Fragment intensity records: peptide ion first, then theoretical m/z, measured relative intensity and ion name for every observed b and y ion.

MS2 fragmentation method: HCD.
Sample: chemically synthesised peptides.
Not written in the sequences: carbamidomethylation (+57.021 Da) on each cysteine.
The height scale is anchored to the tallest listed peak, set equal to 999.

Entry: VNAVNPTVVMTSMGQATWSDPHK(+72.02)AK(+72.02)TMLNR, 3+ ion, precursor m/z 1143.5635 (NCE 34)
175.119 497 y1
214.119 535 b2
285.156 779 b3
384.224 154 b4
670.361 198 y10^2+
905.487 238 y7
1339.715 999 y10
1541.774 266 y12

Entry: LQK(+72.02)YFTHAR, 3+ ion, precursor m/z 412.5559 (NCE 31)
175.119 607 y1
192.111 291 y3^2+
242.150 324 b2
242.635 196 y4^2+
246.156 488 y2
316.169 253 y5^2+
383.215 778 y3
397.701 246 y6^2+
442.266 46 b3
484.263 999 y4
497.759 886 y7^2+
561.788 26 y8^2+
605.329 57 b4
631.331 831 y5
794.394 629 y6
994.510 9 y7

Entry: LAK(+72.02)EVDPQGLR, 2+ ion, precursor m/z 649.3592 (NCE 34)
175.119 75 y1
185.128 58 b2
285.672 4 y5^2+
288.203 12 y2
345.224 49 y3
385.245 215 b3
473.283 13 y4
477.251 16 b8^2+
514.287 47 b4
557.299 43 y9^2+
570.336 999 y5
592.817 4 y10^2+
613.356 7 b5
685.363 186 y6
728.383 7 b6
784.431 267 y7
913.474 413 y8
1113.590 127 y9
1184.627 40 y10

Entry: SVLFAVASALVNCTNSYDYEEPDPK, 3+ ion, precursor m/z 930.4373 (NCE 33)
147.113 334 y1
187.108 297 b2
244.166 999 y2
300.192 138 b3
456.245 236 y4
518.297 179 b5
877.394 169 y7